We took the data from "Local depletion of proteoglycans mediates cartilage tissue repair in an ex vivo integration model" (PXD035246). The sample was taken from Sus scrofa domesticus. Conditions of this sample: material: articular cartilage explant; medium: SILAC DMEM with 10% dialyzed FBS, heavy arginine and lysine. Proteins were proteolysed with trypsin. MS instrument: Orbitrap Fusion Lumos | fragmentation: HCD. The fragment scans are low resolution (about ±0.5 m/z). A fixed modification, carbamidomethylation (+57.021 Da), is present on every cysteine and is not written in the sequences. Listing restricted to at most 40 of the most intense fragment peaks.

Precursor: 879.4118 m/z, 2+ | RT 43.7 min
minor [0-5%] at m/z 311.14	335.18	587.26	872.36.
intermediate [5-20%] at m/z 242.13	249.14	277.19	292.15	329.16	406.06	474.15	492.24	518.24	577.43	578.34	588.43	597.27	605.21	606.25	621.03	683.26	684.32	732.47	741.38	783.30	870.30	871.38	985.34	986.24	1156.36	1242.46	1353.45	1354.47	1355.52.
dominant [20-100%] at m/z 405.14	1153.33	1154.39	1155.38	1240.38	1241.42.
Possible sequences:
* LYQLSPADSGEYVCR: secure, 99%
Molecular formula: C76H116N20O26S
Monoisotopic mass: 1756.8090 Da
Precursor mass error: +0.0 ppm
Share of listed intensity explained: 72%
Cleavages seen: 8 of 14
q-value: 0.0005
Precursor neutral mass: 1756.809 Da
Order not fixed by the main ion series: L1-Y2, P6-A7, D8-S9, G10-E11, Y12-V13, C14-R15
Fragment annotation:
ion	m/z
a2	249.14
b2	277.19
y2	335.18
b3	405.14
b3 13C	406.06
b4	518.24
y10²⁺ or a5	577.43
b5-H2O	587.26
b5-NH3	588.43
y4	597.27
b5	605.21
y11²⁺	621.03
y13-H2O²⁺	732.47
y13²⁺	741.38
y6	783.30
y8	985.34
y8 13C	986.24
y10	1153.33
y10 13C	1154.39
y11	1240.38
y11 13C	1241.42
y12	1353.45
y12 13C	1354.47